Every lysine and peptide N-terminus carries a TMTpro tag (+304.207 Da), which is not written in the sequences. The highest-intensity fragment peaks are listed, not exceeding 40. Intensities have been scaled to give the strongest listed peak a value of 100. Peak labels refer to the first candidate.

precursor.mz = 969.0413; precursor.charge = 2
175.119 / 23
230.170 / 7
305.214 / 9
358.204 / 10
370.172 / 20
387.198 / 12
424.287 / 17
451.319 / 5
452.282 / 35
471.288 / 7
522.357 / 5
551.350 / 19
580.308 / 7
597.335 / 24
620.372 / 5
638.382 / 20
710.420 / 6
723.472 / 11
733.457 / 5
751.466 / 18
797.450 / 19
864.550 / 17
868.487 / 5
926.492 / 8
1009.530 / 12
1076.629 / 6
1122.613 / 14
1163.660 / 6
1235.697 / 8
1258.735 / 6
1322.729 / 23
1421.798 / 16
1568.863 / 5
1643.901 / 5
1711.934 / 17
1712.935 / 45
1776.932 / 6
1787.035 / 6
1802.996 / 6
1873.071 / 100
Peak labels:
y1 +R: 175.119
y3 +PD: 387.198
y5 +PL: 597.335
y6 +I: 710.420
y7 +S: 797.450
y8 +E: 926.492
b1 +F: 452.282
b2 +V: 551.350
b3 +S: 638.382
b4 +I: 751.466
b5 +L: 864.550
y3-NH3: 370.172
y5-NH3: 580.308
y9-CH4SO: 1009.530
y11-CH4SO: 1235.697
y13-CH4SO: 1421.798
b3-H2O: 620.372
b4-H2O: 733.457
b7-CH4SO: 1076.629
b7-H2O: 1122.613
b8-CH4SO: 1163.660
b9-H2O: 1322.729
a1: 424.287
a4: 723.472
tag ion: 305.214
Possible sequences:
  FVSILM(ox)ESIPLPDR - firm, 99%
Modified residues: oxidation on M6
Chemical formula: C82[13C]7H146N18[15N]2O25S
Monoisotopic mass: 1936.0664 Da
Mass error: +0.8 ppm
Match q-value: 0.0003
From protein: Purine nucleoside phosphorylase (Pnp, P23492)
Residues: 274-287
Species: Mus musculus
Neutral mass: 1936.068 Da
Stretches of unproven order: P10-L11, P12-D13

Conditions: The material is from Mus musculus. Sample details: strain: C57BL/6J; genotype: wild type; mixed in run: ages 6, 15, 24 and 30 months. The digesting enzyme was trypsin. The spectra were recorded on Orbitrap Fusion Lumos.